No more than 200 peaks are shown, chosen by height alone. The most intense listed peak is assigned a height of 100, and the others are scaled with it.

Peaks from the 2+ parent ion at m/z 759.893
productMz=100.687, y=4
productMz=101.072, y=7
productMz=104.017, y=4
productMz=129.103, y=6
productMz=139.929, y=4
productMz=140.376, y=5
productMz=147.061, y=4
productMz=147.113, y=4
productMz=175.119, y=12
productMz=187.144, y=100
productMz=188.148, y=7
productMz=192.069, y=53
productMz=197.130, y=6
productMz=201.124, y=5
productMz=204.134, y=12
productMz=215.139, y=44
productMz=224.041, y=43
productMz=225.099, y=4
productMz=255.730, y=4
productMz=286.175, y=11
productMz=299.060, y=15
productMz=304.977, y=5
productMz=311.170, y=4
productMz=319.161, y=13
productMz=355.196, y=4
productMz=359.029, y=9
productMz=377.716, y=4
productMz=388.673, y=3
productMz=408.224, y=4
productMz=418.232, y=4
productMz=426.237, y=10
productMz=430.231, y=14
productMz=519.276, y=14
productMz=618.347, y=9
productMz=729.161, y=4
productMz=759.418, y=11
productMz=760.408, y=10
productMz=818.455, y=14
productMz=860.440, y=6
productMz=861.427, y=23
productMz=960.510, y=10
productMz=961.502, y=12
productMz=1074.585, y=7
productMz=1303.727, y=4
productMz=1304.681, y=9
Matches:
1) TLADNWTVVTVDGK, confident
Formula: C67H107N17O23
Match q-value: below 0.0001
Source protein: Methionine aminopeptidase 1 (map, P19994)
Precursor neutral mass: 1517.771 Da
Assignments:
* 129.103 = y1-H2O
* 147.113 = y1
* 187.144 = a2
* 188.148 = a2 13C
* 197.130 = b2-H2O
* 201.124 = internal TV
* 204.134 = y2
* 215.139 = b2
* 286.175 = b3
* 319.161 = y3
* 418.232 = y4
* 519.276 = y5
* 618.347 = y6
* 818.455 = y8

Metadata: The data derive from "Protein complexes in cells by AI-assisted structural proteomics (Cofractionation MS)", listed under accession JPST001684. The biological source of the sample is Bacillus subtilis subsp. subtilis str. 168. Experimental condition: strain: 168. Proteins were subjected to digestion with trypsin. These spectra were measured on Q Exactive.